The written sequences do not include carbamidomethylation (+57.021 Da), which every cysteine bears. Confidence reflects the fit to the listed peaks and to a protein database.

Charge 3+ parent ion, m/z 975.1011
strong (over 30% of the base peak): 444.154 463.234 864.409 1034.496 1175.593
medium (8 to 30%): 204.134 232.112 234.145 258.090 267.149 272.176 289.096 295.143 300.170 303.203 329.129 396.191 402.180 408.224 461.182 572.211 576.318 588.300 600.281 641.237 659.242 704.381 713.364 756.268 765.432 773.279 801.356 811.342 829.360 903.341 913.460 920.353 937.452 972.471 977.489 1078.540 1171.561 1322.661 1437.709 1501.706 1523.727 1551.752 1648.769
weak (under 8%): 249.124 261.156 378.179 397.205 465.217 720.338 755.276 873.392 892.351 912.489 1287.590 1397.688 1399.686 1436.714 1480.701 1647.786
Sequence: FFTSSCVPCADQSNFPTLCQLCVGK
Probability: 99%
Mods: only the fixed ones
Formula: C125H191N33O40S4
Precursor error: +0.2 ppm
Intensity explained: 60%
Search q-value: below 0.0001
Order not shown by the fragments: S4-V7, P8-Q12, G24-K25
Peak identities: y2 at 204.134, int FT at 249.124, int PC at 258.090, a2 at 267.149, int CQ at 289.096, b2 at 295.143, y3 at 303.203, int PCA at 329.129, b3-H2O at 378.179, b3 at 396.191, int LCQ at 402.180, int PCAD at 444.154, y4 at 463.234, b4-H2O at 465.217, int PCADQ at 572.211, y5 at 576.318, y10++ at 588.300, int PTLCQ at 600.281, int PCADQS at 659.242, y6 at 704.381, int PTLCQL at 713.364, a7 at 801.356, b7-H2O at 811.342, b7 at 829.360, y7 at 864.409, y8 at 977.489, y9 at 1078.540, y10 at 1175.593, y11 at 1322.661, y12 at 1436.714, y12 13C at 1437.709, y13 at 1523.727
Likely also present: LWFTLDHPPEGWAYSK, charge 2, m/z 973.98; its peaks: y2 at 234.145, b2 at 300.170, b7 at 913.460, y9 at 1034.496, y10 at 1171.561, y14 at 1647.786

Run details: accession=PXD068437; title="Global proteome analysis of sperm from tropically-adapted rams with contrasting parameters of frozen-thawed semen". The material is from Ovis aries. Washed sperm lysed in urea buffer, acetone-precipitated, reduced with DTT, alkylated with iodoacetamide, trypsin digested, C18 desalted; nano-UHPLC C18 with 170 min gradient, Q Exactive Plus, positive-mode DDA top-20 HCD, technical duplicates. Sample details: strain: hair sheep. Digestion: trypsin. These spectra were measured on Q Exactive Plus.